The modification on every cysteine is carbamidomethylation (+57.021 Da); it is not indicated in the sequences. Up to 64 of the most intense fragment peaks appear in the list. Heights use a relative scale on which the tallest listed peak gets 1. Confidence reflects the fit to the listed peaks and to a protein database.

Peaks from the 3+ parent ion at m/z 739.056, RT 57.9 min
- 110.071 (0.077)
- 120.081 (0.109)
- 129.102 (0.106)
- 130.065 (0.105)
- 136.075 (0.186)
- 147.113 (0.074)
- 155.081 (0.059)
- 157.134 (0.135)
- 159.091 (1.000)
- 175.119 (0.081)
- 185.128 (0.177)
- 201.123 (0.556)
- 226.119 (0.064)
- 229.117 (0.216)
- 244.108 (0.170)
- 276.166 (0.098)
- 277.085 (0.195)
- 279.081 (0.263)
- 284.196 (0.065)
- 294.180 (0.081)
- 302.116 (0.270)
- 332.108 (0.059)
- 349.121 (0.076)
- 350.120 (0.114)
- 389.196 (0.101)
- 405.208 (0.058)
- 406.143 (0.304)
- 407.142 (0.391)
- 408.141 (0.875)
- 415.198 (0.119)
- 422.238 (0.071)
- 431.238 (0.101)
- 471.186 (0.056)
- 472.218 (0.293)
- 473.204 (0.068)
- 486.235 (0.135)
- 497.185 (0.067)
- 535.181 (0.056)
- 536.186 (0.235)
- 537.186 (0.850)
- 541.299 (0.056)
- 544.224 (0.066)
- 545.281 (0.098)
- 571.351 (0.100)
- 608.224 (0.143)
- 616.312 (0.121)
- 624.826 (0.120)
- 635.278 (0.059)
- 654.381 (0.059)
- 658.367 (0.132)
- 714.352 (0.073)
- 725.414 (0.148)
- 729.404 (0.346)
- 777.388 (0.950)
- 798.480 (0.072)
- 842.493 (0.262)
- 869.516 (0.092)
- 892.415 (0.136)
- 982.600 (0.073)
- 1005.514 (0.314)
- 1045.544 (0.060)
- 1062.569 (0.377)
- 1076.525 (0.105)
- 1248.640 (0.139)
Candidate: ALVEQLAPGM[+15.9949]LAIDPQFETR
Estimated confidence: 75%
Not ruled out: ALVEQLAP[+15.9949]GMLAIDPQFETR - 25%
Observed mass: 2214.146 Da
Fragment annotation, assuming the first: y6 at 777.388, internal PGM[+15.9949] at 302.116, b2 at 185.128, b7 at 725.414, y7 at 892.415, a2 at 157.134, internal PGM[+15.9949]LA at 486.235, internal PGM[+15.9949]L at 415.198, immonium F at 120.081, y6^2+ at 389.196, y2 at 276.166, y1 at 175.119, b3 at 284.196, internal APG at 226.119, b6 at 654.381, y3 at 405.208, b5 at 541.299

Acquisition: The peptides come from proteins digested with trypsin. Mass spectrometer: Q Exactive. Fragmentation method: HCD.